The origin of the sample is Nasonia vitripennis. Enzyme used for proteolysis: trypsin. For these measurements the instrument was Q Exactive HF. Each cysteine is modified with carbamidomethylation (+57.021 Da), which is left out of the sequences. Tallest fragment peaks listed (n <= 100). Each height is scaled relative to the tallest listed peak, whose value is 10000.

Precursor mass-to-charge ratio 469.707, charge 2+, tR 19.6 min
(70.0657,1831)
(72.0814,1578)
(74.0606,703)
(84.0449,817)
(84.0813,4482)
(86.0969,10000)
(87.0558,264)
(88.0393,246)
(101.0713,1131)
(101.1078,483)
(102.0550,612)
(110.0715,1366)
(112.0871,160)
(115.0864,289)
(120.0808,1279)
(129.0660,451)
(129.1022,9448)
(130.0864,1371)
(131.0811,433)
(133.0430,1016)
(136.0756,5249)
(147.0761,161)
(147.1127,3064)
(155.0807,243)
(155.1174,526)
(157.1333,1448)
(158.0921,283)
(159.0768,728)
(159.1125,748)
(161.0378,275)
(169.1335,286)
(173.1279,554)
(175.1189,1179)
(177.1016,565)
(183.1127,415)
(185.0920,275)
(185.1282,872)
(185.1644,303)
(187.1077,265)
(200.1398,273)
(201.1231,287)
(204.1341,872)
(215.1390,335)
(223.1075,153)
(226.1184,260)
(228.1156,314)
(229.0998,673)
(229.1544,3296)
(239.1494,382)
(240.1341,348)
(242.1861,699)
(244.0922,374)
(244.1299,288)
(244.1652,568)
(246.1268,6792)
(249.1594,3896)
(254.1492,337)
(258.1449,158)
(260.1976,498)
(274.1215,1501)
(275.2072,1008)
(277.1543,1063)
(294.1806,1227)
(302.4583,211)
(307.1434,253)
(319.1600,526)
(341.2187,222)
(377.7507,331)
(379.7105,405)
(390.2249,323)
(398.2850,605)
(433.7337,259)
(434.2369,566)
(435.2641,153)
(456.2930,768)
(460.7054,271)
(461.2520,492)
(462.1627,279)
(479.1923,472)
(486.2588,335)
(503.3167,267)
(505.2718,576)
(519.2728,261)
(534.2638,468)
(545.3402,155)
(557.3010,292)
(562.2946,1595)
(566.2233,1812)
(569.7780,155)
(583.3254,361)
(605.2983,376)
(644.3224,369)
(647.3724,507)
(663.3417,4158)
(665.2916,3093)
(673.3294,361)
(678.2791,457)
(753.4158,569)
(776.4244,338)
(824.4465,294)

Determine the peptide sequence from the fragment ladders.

Neutral mass 937.399 Da (precursor m/z 469.707, 2+).

Series: y; read from: C-terminus; start: water plus a proton (19.018):
y1 147.1127: +128.0949 = K
y2 204.1341: +57.0214 = G
y3 319.1600: +115.0259 = D
y4 479.1923: +160.0323 = C(+57.02)
y5 566.2233: +87.0310 = S
y6 665.2916: +99.0683 = V
Going from the last y ion to the whole peptide (MH+): 273.12 = a gap consistent with C(+57.02) + L/I, or S + W

What the steps support is (273.12 Da)VSCDGK; they leave the rest open.

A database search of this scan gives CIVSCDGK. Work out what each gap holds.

Gap 273.12 -> C(cam)I (273.115)
Calculated mass 937.400 Da; observed 937.399 Da.

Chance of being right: 99%
Assignments:
- 72.0814: immonium V
- 84.0813: immonium K-NH3
- 86.0969: immonium L/I
- 88.0393: immonium D
- 101.1078: immonium K
- 129.1022: y1-H2O
- 130.0864: y1-NH3
- 133.0430: a1
- 147.1127: y1
- 187.1077: y2-NH3
- 204.1341: y2
- 246.1268: a2
- 274.1215: b2
- 319.1600: y3
- 460.7054: parent-H2O^2
- 462.1627: y4-NH3
- 479.1923: y4
- 566.2233: y5
- 665.2916: y6